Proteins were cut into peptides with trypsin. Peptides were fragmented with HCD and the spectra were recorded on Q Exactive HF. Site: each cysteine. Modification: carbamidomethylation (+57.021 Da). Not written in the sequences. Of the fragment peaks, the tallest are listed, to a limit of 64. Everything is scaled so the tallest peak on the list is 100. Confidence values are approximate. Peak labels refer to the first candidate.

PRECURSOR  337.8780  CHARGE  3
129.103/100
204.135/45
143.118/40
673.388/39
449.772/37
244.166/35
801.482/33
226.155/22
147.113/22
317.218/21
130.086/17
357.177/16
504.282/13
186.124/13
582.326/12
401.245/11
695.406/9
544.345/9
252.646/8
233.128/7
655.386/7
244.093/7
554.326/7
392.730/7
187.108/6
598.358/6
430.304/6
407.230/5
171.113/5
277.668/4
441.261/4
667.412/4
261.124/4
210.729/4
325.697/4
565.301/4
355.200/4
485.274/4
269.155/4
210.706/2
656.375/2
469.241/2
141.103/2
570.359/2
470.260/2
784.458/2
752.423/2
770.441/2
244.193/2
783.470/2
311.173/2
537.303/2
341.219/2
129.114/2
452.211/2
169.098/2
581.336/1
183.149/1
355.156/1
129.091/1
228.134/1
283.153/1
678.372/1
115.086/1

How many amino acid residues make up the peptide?
It has 9 residues.

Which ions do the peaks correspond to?
y1-H2O at 129.103, y1-NH3 at 130.086, internal LG-CO at 143.118, y1 at 147.113, internal LG at 171.113, a2 at 183.149, y2-H2O at 186.124, y2-NH3 at 187.108, y2 at 204.135, internal PK at 226.155, internal NL at 228.134, internal EN at 244.093, b5-NH3^2+ at 283.153, y3 at 317.218, internal NLL at 341.219, internal PKE at 355.200, internal ENL at 357.177, y7-NH3^2+ at 392.730, y7^2+ at 401.245, y4 at 430.304, y8-NH3^2+ at 441.261, y8^2+ at 449.772, internal PKEN at 469.241, internal ENLL at 470.260, internal KENL at 485.274, y5 at 544.345, a5 at 554.326, b5-NH3 at 565.301, b5 at 582.326, a6 at 667.412, y6 at 673.388, b6 at 695.406, y7-H2O at 783.470, y7-NH3 at 784.458, y7 at 801.482

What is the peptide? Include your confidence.
1) IPKENLLGK	confident

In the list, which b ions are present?
b5 and b6.

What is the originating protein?
Butyryl-CoA dehydrogenase (bcd2, Q18AQ1), residues 218 to 226.

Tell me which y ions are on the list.
y1, y2, y3, y4, y5, y6, y7 and y8.

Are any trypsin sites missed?
1; cleavage was missed after K3.